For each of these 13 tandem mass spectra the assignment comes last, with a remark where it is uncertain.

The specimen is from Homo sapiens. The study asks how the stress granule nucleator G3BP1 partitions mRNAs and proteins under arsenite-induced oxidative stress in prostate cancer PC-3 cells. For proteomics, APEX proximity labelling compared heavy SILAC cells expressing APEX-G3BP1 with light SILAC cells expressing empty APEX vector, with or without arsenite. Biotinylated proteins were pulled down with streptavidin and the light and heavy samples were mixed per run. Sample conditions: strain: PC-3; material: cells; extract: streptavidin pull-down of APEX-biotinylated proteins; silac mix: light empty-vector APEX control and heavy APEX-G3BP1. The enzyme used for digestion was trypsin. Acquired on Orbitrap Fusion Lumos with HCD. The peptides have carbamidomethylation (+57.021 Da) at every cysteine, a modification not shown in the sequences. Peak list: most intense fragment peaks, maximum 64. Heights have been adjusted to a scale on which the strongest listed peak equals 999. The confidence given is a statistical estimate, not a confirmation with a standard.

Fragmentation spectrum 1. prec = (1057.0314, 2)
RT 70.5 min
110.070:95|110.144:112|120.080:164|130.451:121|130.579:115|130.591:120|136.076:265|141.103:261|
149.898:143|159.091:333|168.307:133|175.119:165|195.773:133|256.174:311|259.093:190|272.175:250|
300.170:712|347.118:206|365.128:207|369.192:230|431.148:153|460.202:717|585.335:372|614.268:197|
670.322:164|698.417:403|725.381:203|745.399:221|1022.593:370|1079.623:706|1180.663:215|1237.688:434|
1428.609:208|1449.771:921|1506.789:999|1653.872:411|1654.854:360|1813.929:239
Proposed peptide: IWCFGPDGTGPNILTDITK[Label:13C(6)15N(2)]
P(correct): 99%
Other candidates: n/a
Fragment assignments: 120.08 [imm. F], 159.09 [imm. W], 256.17 [y(2)], 272.18 [a(2)], 300.17 [b(2)], 347.12 [int(WC)], 365.13 [int(CFG)], 460.20 [b(3)], 585.34 [y(5)], 698.42 [y(6)], 725.38 [y(14)²⁺], 1022.59 [y(9)], 1079.62 [y(10)], 1180.66 [y(11)], 1237.69 [y(12)], 1449.77 [y(14)], 1506.79 [y(15)], 1653.87 [y(16)]

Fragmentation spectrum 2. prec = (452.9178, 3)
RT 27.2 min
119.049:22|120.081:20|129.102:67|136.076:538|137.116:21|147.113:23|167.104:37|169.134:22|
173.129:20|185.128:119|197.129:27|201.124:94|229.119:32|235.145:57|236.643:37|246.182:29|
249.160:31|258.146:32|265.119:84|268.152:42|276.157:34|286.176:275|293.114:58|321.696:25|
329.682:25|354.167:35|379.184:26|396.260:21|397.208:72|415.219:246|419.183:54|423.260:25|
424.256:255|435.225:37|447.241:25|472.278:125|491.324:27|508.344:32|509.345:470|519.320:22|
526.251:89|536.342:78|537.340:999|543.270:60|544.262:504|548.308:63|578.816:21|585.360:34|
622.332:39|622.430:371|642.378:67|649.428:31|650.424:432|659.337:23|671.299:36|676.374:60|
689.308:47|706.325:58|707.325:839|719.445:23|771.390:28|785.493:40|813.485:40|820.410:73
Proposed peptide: R[Label:13C(6)15N(4)]ISGLIYEETR[Label:13C(6)15N(4)]
P(correct): 99%
Other candidates: n/a
Fragment assignments: 136.08 [imm. Y], 173.13 [int(IS-CO)], 185.13 [y(1)], 201.12 [int(IS)], 258.15 [int(ISG)], 265.12 [int(YE-CO)], 286.18 [y(2)], 293.11 [int(YE)], 354.17 [y(5)²⁺], 396.26 [a(4)], 397.21 [y(3)-H2O], 415.22 [y(3)], 424.26 [b(4)], 447.24 [precursor-NH3³⁺], 509.35 [a(5)], 526.25 [y(4)-H2O], 537.34 [b(5)], 544.26 [y(4)], 622.43 [a(6)], 650.42 [b(6)], 689.31 [y(5)-H2O], 707.33 [y(5)], 785.49 [a(7)], 813.49 [b(7)], 820.41 [y(6)]

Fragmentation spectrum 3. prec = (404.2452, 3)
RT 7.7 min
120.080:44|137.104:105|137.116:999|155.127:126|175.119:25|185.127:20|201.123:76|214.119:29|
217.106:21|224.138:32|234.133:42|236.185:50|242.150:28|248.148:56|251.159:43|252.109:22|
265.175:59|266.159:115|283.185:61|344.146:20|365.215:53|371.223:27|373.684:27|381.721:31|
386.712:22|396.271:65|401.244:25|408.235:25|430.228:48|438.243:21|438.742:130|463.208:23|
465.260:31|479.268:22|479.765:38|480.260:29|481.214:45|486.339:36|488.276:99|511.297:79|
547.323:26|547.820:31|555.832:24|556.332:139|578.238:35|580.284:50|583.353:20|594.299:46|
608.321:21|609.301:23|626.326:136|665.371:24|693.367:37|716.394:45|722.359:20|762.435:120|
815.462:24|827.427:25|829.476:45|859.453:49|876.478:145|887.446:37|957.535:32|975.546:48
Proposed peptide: VK[Label:13C(6)15N(2)]VNK[Label:13C(6)15N(2)]DDIQK[Label:13C(6)15N(2)]
P(correct): 99%
Other candidates: n/a
Fragment assignments: 137.12 [y(1)-H2O], 155.13 [y(1)], 214.12 [int(VN)], 236.19 [b(2)], 242.15 [int(IQ)], 251.16 [int(NK[Label:13C(6)15N(2)])], 265.18 [y(2)-H2O], 266.16 [y(2)-NH3], 283.19 [y(2)], 344.15 [int(DDI)], 371.22 [y(9)³⁺], 381.72 [y(6)²⁺], 396.27 [y(3)], 408.24 [b(7)²⁺], 430.23 [y(7)-NH3²⁺], 438.74 [y(7)²⁺], 479.27 [y(8)-H2O²⁺], 479.77 [y(8)-NH3²⁺], 481.21 [int(NK[Label:13C(6)15N(2)]DD)], 486.34 [int(K[Label:13C(6)15N(2)]VNK[Label:13C(6)15N(2)])], 488.28 [y(8)²⁺], 511.30 [y(4)], 547.32 [y(9)-H2O²⁺], 547.82 [y(9)-NH3²⁺], 556.33 [y(9)²⁺], 609.30 [y(5)-NH3], 626.33 [y(5)], 762.44 [y(6)], 815.46 [b(7)], 859.45 [y(7)-NH3], 876.48 [y(7)], 957.54 [y(8)-H2O], 975.55 [y(8)]

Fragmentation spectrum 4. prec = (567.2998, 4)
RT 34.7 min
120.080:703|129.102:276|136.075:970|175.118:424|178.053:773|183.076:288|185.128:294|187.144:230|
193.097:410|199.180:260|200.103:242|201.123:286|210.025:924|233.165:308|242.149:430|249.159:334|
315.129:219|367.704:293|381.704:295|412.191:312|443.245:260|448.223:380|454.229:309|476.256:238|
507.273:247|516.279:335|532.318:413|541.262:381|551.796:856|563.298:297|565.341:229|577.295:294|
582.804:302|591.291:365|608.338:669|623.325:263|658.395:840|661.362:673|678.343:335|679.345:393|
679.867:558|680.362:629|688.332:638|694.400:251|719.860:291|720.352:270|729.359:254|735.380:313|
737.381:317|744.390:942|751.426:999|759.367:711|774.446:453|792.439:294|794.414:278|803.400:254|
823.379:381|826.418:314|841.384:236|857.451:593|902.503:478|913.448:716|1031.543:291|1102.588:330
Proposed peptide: QKHSQAVEE[Methyl]LAEQLEQTKR
P(correct): 80%
Other candidates: QKHSQAVE[Methyl]ELAEQLEQTKR, probability 5%; something unlisted, probability 15%
Localization is not certain.
Fragment assignments (first sequence): 120.08 [b(2)-H2O²⁺], 175.12 [y(1)], 443.25 [y(7)-NH3²⁺], 507.27 [y(8)-H2O²⁺], 516.28 [y(8)²⁺], 532.32 [y(4)], 551.80 [y(9)²⁺], 582.80 [b(10)²⁺], 608.34 [y(10)²⁺], 661.36 [y(5)], 679.87 [y(11)²⁺], 680.36 [y(11)²⁺+i], 735.38 [y(12)-H2O²⁺], 744.39 [y(12)²⁺], 774.45 [y(6)], 794.41 [b(14)-H2O²⁺], 902.50 [y(7)], 1031.54 [y(8)], 1102.59 [y(9)]

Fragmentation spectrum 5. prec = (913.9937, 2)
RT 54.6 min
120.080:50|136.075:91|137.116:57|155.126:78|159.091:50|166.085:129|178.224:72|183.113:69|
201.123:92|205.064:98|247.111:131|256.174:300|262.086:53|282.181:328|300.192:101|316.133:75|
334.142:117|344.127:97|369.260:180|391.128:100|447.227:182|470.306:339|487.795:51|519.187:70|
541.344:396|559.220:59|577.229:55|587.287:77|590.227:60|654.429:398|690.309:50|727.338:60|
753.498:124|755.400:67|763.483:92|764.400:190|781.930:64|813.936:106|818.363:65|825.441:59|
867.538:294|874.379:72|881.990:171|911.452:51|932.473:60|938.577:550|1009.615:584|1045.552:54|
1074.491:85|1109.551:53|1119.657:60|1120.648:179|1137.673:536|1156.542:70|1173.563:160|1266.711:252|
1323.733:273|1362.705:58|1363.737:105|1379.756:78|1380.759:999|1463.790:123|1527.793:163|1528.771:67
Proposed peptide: ISVM[Oxidation]GGEQAANVLATITK[Label:13C(6)15N(2)]
P(correct): 99%
Other candidates: n/a
Fragment assignments: 137.12 [y(1)-H2O], 155.13 [y(1)], 183.11 [b(2)-H2O], 201.12 [b(2)], 205.06 [int(M[Oxidation]G)], 247.11 [int(VM[Oxidation])], 256.17 [y(2)], 262.09 [int(M[Oxidation]GG)], 282.18 [b(3)-H2O], 300.19 [b(3)], 316.13 [int(SVM[Oxidation]-H2O)], 334.14 [int(SVM[Oxidation])], 369.26 [y(3)], 391.13 [int(M[Oxidation]GGE)], 447.23 [b(4)], 470.31 [y(4)], 541.34 [y(5)], 654.43 [y(6)], 690.31 [b(7)], 753.50 [y(7)], 755.40 [y(15)-H2O²⁺], 764.40 [y(15)²⁺], 781.93 [y(16)-CH4SO²⁺], 813.94 [y(16)²⁺], 818.36 [b(8)], 867.54 [y(8)], 881.99 [precursor-CH4SO²⁺], 938.58 [y(9)], 1009.62 [y(10)], 1074.49 [b(11)], 1119.66 [y(11)-H2O], 1120.65 [y(11)-NH3], 1137.67 [y(11)], 1156.54 [b(12)-NH3], 1173.56 [b(12)], 1266.71 [y(12)], 1323.73 [y(13)], 1363.74 [y(14)-NH3], 1380.76 [y(14)], 1463.79 [y(15)-CH4SO], 1527.79 [y(15)]

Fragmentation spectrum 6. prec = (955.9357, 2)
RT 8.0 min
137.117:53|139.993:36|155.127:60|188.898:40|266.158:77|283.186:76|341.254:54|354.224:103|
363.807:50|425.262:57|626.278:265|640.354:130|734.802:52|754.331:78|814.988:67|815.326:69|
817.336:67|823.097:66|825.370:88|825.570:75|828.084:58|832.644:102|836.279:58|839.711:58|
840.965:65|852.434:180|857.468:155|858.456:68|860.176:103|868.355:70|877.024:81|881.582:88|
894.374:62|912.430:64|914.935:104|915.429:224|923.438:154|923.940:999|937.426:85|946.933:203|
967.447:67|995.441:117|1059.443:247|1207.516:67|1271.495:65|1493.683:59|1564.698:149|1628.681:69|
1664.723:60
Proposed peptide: ER[Label:13C(6)15N(4)]NTDQASM[Oxidation]PDNTAAQK[Label:13C(6)15N(2)]
P(correct): 99%
Other candidates: n/a
Fragment assignments: 137.12 [y(1)-H2O], 155.13 [y(1)], 266.16 [y(2)-NH3], 283.19 [y(2)], 354.22 [y(3)], 425.26 [y(4)], 626.28 [b(5)], 640.35 [y(6)], 734.80 [b(13)-H2O²⁺], 754.33 [b(6)], 825.37 [b(7)], 852.43 [y(8)], 923.94 [precursor-CH4SO²⁺], 946.93 [precursor-H2O²⁺], 995.44 [b(9)-CH4SO], 1059.44 [b(9)], 1207.52 [b(11)-CH4SO], 1564.70 [b(15)-CH4SO], 1628.68 [b(15)]

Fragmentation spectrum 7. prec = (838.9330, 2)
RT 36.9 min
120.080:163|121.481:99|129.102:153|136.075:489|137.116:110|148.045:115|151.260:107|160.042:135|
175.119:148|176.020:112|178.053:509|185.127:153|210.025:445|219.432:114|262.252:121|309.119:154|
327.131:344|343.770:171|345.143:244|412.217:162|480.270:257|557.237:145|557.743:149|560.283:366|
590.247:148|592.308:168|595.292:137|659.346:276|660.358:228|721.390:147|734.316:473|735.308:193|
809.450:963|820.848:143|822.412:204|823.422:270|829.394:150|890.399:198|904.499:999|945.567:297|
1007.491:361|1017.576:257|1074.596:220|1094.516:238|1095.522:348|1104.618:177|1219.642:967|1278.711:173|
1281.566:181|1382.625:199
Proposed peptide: ETNLDSLPLVDTHSK[Label:13C(6)15N(2)]
P(correct): 99%
Other candidates: n/a
Fragment assignments: 137.12 [y(1)-H2O], 327.13 [b(3)-H2O], 345.14 [b(3)], 480.27 [y(4)], 595.29 [y(5)], 904.50 [y(8)], 1017.58 [y(9)], 1104.62 [y(10)], 1219.64 [y(11)]

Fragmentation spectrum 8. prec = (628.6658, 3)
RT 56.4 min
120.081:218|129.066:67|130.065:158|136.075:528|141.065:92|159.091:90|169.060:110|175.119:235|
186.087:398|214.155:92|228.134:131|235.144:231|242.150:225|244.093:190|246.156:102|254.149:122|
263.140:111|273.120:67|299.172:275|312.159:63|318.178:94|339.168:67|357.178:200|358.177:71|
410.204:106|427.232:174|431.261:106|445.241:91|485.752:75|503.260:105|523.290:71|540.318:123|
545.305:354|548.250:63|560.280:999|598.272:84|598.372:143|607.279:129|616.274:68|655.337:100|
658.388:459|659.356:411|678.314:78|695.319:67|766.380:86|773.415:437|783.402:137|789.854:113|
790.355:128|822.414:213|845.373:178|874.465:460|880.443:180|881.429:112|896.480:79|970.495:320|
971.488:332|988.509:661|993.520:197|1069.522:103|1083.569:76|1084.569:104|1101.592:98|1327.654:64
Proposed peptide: ANLQIDQINTDLNLE[Methyl]R
P(correct): 90%
Other candidates: n/a
Fragment assignments: 169.06 [b(2)-NH3], 175.12 [y(1)], 186.09 [b(2)], 214.16 [int(LQ-CO)], 228.13 [int(NL)], 242.15 [int(LQ)], 244.09 [int(DQ)], 299.17 [b(3)], 318.18 [y(2)], 357.18 [int(QID)], 410.20 [b(4)-NH3], 427.23 [b(4)], 431.26 [y(3)], 485.75 [y(8)-H2O²⁺], 523.29 [b(5)-NH3], 540.32 [b(5)], 545.31 [y(4)], 655.34 [b(6)], 658.39 [y(5)], 766.38 [b(7)-NH3], 773.42 [y(6)], 783.40 [b(7)], 874.47 [y(7)], 896.48 [b(8)], 970.50 [y(8)-H2O], 971.49 [y(8)-NH3], 988.51 [y(8)], 1083.57 [y(9)-H2O], 1084.57 [y(9)-NH3], 1101.59 [y(9)], 1327.65 [y(11)-NH3]

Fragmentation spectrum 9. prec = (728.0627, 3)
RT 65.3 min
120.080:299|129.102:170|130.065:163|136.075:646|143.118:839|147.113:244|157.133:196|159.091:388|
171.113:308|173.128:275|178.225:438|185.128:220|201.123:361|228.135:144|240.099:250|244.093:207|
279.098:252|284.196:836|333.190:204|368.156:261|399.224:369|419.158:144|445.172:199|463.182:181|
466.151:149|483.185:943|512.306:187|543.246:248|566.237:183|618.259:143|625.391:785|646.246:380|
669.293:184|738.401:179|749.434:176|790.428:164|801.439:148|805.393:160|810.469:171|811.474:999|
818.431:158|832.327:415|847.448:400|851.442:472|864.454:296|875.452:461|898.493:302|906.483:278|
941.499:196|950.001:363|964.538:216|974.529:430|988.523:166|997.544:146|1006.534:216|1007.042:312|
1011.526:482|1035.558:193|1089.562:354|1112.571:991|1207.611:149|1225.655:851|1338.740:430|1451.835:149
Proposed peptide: GILSGTSDLLLTFDEAEVR[Label:13C(6)15N(4)]K[Label:13C(6)15N(2)]
P(correct): 99%
Other candidates: n/a
Fragment assignments: 120.08 [imm. F], 143.12 [a(2)], 171.11 [b(2)], 284.20 [b(3)], 463.18 [int(FDEA)], 749.43 [y(6)], 818.43 [y(14)-H2O²⁺], 864.45 [y(7)], 906.48 [y(16)²⁺], 941.50 [y(17)-NH3²⁺], 950.00 [y(17)²⁺], 997.54 [y(18)-H2O²⁺], 1006.53 [y(18)²⁺], 1007.04 [y(18)²⁺+i], 1011.53 [y(8)], 1112.57 [y(9)], 1225.66 [y(10)], 1338.74 [y(11)], 1451.84 [y(12)]

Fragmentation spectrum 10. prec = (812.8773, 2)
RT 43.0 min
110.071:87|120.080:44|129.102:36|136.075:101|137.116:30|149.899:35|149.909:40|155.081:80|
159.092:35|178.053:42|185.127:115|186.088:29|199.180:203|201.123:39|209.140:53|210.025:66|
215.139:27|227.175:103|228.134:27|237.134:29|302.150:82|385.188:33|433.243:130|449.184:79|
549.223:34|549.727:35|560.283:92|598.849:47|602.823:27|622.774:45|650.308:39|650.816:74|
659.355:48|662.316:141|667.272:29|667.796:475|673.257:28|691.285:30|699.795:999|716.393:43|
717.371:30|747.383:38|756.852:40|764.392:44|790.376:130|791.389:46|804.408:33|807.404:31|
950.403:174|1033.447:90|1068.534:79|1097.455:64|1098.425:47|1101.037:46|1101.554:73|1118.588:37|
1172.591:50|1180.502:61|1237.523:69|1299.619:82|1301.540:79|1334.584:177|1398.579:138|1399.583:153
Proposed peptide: IIPGFM[Oxidation]CQGGDFTR[Label:13C(6)15N(4)]
P(correct): 99%
Other candidates: n/a
Fragment assignments: 120.08 [imm. F], 155.08 [int(PG)], 185.13 [y(1)], 186.09 [int(QG)], 199.18 [a(2)], 227.18 [b(2)], 302.15 [int(PGF)], 433.24 [y(3)], 449.18 [int(PGFM[Oxidation])], 549.22 [y(9)²⁺], 549.73 [y(9)²⁺+i], 662.32 [y(6)], 667.80 [y(12)-CH4SO²⁺], 691.29 [y(12)-NH3²⁺], 699.80 [y(12)²⁺], 790.38 [y(7)], 950.40 [y(8)], 1033.45 [y(9)-CH4SO], 1097.46 [y(9)], 1180.50 [y(10)-CH4SO], 1237.52 [y(11)-CH4SO], 1301.54 [y(11)], 1334.58 [y(12)-CH4SO], 1398.58 [y(12)], 1399.58 [y(12)+i]

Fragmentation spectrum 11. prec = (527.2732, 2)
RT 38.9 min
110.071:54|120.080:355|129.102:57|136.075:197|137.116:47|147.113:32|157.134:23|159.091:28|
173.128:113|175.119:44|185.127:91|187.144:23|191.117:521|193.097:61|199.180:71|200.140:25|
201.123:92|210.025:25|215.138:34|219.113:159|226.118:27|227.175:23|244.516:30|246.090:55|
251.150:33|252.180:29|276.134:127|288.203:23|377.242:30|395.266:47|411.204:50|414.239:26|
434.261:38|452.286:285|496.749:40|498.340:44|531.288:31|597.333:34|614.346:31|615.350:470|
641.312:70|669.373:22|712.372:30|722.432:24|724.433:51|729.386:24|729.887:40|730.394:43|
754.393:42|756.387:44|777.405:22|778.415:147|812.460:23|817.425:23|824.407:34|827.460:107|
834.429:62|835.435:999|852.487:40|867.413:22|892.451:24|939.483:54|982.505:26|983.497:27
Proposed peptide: AFGYYGPLR[Label:13C(6)15N(4)]
P(correct): 99%
Other candidates: n/a
Fragment assignments: 120.08 [imm. F], 136.08 [imm. Y], 185.13 [y(1)], 191.12 [a(2)], 219.11 [b(2)], 276.13 [b(3)], 395.27 [y(3)], 452.29 [y(4)], 615.35 [y(5)], 778.42 [y(6)], 835.44 [y(7)], 982.51 [y(8)]

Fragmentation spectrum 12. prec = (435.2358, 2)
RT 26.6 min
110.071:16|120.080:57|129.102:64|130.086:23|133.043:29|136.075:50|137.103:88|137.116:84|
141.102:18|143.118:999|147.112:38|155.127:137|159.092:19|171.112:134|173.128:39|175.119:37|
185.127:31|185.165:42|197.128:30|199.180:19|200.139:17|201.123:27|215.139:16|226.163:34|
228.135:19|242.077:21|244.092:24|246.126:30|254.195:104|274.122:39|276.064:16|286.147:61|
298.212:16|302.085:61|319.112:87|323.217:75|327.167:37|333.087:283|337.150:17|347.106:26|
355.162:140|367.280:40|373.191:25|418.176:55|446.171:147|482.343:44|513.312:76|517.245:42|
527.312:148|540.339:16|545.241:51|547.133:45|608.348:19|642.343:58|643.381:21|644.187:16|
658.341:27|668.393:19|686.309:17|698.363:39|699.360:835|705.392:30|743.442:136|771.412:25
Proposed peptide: GLGDCLVK[Label:13C(6)15N(2)]
P(correct): 99%
Other candidates: n/a
Fragment assignments: 133.04 [imm. C(cam)], 137.12 [y(1)-H2O], 143.12 [a(2)], 155.13 [y(1)], 171.11 [b(2)], 200.14 [a(3)], 228.14 [b(3)], 246.13 [int(CL-CO)], 254.20 [y(2)], 274.12 [int(CL)], 276.06 [int(DC)], 333.09 [int(GDC)], 367.28 [y(3)], 373.19 [int(CLV)], 446.17 [int(LGDC)], 527.31 [y(4)], 642.34 [y(5)], 699.36 [y(6)]

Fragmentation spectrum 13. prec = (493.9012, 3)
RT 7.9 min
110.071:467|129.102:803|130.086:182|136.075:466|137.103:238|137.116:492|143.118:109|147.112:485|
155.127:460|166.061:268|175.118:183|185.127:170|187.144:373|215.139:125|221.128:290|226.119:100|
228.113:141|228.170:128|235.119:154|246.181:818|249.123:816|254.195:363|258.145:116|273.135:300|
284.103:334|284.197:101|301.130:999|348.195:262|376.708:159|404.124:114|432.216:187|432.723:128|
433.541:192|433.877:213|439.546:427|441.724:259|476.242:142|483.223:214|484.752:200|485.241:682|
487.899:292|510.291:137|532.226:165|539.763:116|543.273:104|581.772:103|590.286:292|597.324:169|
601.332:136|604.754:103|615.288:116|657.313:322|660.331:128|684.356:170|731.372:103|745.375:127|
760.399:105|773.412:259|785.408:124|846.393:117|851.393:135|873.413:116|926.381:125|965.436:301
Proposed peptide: YHTINGHNCEVK[Label:13C(6)15N(2)]
P(correct): 99%
Other candidates: n/a
Fragment assignments: 110.07 [imm. H], 136.08 [imm. Y], 137.12 [y(1)-H2O], 155.13 [y(1)], 254.20 [y(2)], 273.14 [a(2)], 301.13 [b(2)], 404.12 [int(NCE)], 439.55 [y(11)³⁺], 483.22 [y(8)²⁺], 487.90 [precursor-H2O³⁺], 539.76 [y(9)²⁺], 543.27 [y(4)], 581.77 [y(10)-NH3²⁺], 590.29 [y(10)²⁺], 604.75 [b(10)-H2O²⁺], 657.31 [y(5)], 851.39 [y(7)], 965.44 [y(8)]